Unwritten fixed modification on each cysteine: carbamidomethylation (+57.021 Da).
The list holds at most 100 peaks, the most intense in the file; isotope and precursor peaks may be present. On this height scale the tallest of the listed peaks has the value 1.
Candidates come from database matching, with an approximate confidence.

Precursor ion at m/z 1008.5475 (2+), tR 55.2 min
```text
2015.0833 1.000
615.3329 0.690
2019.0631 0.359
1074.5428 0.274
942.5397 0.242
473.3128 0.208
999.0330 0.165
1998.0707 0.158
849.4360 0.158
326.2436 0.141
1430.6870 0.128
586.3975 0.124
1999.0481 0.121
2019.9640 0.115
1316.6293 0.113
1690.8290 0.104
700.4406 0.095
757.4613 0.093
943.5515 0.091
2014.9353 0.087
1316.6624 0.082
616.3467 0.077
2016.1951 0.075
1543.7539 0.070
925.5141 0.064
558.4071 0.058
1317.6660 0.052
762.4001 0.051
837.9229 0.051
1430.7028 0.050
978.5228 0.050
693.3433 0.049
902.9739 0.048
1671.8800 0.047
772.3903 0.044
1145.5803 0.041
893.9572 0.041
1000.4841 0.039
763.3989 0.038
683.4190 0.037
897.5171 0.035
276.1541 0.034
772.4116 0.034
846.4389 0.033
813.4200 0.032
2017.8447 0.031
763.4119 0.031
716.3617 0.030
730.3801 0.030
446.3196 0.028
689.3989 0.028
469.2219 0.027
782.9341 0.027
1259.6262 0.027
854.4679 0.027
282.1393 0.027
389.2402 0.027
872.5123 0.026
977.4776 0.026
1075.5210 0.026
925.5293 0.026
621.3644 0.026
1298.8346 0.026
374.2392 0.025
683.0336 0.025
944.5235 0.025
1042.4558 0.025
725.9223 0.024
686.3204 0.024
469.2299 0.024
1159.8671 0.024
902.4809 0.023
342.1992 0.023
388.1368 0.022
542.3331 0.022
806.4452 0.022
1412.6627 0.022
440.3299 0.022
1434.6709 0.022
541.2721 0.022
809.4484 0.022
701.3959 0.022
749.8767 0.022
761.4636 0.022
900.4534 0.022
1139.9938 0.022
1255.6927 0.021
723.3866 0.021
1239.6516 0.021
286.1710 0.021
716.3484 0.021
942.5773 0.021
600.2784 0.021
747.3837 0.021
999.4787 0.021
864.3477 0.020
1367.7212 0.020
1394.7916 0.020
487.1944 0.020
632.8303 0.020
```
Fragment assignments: 276.1541 (y2), 326.2436 (b3), 389.2402 (y3), 469.2299 (PELE internal), 473.3128 (b4), 586.3975 (b5), 615.3329 (y5), 683.4190 (b6-NH3), 700.4406 (b6), 757.4613 (b7), 762.4001 (y6), 763.3989 (y6 iso1), 772.3903 (y14++), 849.4360 (y7), 854.4679 (b8-NH3), 893.9572 (y16-NH3++), 902.4809 (y16++), 925.5141 (b9-NH3), 942.5397 (b9), 943.5515 (b9 iso1), 977.4776 (y8), 1074.5428 (y9), 1145.5803 (y10), 1259.6262 (y11), 1316.6624 (y12), 1317.6660 (y12 iso1), 1412.6627 (y13-H2O), 1430.6870 (y13), 1543.7539 (y14), 1690.8290 (y15)
ID: VLLFINGNAPQSFPELEK (confident, 99%)
PTMs: none
Chemical formula: C94H146N22O27
Error: +3.8 ppm
Cleavages seen: 14 of 17
Precursor neutral mass: 2015.080 Da

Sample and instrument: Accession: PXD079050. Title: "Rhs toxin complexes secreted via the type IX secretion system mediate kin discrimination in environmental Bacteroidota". Derived from Chryseobacterium nematophagum. The sample: material: culture supernatant (secreted proteins); time: overnight culture; extract: TCA precipitation. Protein digestion was performed with trypsin. Source instrument: timsTOF HT.